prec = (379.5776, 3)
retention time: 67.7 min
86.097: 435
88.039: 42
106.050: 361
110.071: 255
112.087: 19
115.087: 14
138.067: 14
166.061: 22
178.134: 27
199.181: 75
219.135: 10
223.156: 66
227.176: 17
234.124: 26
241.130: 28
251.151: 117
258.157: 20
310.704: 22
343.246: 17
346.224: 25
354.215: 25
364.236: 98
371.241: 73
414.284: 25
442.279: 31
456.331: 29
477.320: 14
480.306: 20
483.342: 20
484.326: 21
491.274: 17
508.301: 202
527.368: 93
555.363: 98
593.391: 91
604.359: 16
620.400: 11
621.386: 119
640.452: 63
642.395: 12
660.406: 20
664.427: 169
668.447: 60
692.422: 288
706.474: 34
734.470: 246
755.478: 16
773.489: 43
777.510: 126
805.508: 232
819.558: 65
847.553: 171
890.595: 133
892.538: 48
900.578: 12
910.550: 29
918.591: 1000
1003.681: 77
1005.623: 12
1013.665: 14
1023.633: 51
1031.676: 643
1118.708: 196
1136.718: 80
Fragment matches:
86.097	imm. L/I
88.039	y1-H2O
106.050	y1
110.071	imm. H
112.087	imm. R-NH3
199.181	a2
219.135	y2
223.156	int(LH-CO)
227.176	b2
251.151	int(LH)
258.157	int(TR)
346.224	b3-H2O
364.236	b3
371.241	int(LTR)
442.279	int(TRLA)
477.320	b4
484.326	int(LTRL)
508.301	int(HLTR)
642.395	y6-H2O
660.406	y6
706.474	a6
734.470	b6
755.478	y7-H2O
773.489	y7
819.558	a7
847.553	b7
890.595	a8
892.538	y8-H2O
900.578	b8-H2O
910.550	y8
918.591	b8
1003.681	a9
1005.623	y9-H2O
1013.665	b9-H2O
1023.633	y9
1031.676	b9
1136.718	parent
Peptide candidates: {"LLHLTRLALS": "99%"}
Molecular formula: C52H93N15O13
Precursor error: +2.8 ppm
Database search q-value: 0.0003
Source protein: CCN family member 1 (CCN1, O00622)
Neutral mass: 1135.711 Da

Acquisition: Sample source (organism): Homo sapiens. Conditions of this sample: run type: fraction series; strain: SK-N-MC expressing HLA-A*02:01; material: cells; health: Ewing sarcoma; treatment: untreated; extract: HLA class I peptides (bb7.2 immunoprecipitation); fraction: 6. Was there a digestion step? No, the peptides were measured without protease treatment. The instrument in this experiment was Orbitrap Fusion.